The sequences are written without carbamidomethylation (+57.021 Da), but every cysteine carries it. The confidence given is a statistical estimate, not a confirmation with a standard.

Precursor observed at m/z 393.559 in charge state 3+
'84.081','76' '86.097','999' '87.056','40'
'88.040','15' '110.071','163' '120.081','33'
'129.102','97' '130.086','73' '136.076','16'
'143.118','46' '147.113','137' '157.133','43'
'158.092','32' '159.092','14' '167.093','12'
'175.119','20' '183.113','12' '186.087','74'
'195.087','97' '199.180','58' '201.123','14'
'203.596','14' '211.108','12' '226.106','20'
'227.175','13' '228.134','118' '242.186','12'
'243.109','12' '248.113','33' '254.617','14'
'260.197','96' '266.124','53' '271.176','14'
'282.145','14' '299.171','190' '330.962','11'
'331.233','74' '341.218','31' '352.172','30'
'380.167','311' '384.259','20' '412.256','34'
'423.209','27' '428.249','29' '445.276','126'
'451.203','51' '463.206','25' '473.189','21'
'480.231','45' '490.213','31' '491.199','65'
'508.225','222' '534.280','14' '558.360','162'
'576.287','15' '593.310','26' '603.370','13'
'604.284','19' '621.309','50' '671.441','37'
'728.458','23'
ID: HGANAGLLNALK
Confidence: 99%
Chemical formula: C51H87N17O15
Calculated monoisotopic mass: 1177.6568 Da
Bond coverage: 10 of 11
Source protein: L-ascorbate peroxidase (LOC100784258, I1KAB1)
Residues: 153-164
Organism: Glycine max
Order not fixed by the main ion series: H1-G2
Ion assignments: y1+ at 147.113; y2+ at 260.197; y3+ at 331.233; y4+ at 445.276; y5+ at 558.360; y6+ at 671.441; b2+ at 195.087; b3+ at 266.124; b4+ at 380.167; b5+ at 451.203; b5++ at 226.106; b6+ at 508.225; b6++ at 254.617; b7+ at 621.309; y1-H2O+ at 129.102; y1-NH3+ at 130.086; y2-H2O+ at 242.186; y4-NH3+ at 428.249; b3-H2O+ at 248.113; b6-H2O+ at 490.213; b6-NH3+ at 491.199; b7-NH3+ at 604.284; a2+ at 167.093; a4+ at 352.172; a5+ at 423.209; a6+ at 480.231; a7+ at 593.310; internal AN-CO at 158.092; internal AN at 186.087; internal LL-CO at 199.180; internal LL at 227.175; internal LN at 228.134; internal GAN at 243.109; internal LNA at 299.171; internal LLN at 341.218; internal LLNA at 412.256; K-NH3 immonium at 84.081; L/I immonium at 86.097; N immonium at 87.056; H immonium at 110.071

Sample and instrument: The sample was taken from Glycine max. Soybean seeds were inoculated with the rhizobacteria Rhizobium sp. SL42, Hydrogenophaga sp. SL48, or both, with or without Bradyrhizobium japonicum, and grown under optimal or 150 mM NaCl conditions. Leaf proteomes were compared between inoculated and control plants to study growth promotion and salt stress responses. Sample details: material: leaf; setting: growth chamber, vermiculite; time: 28 days after planting. Protein cleavage by trypsin. The peptides were measured on Q Exactive HF.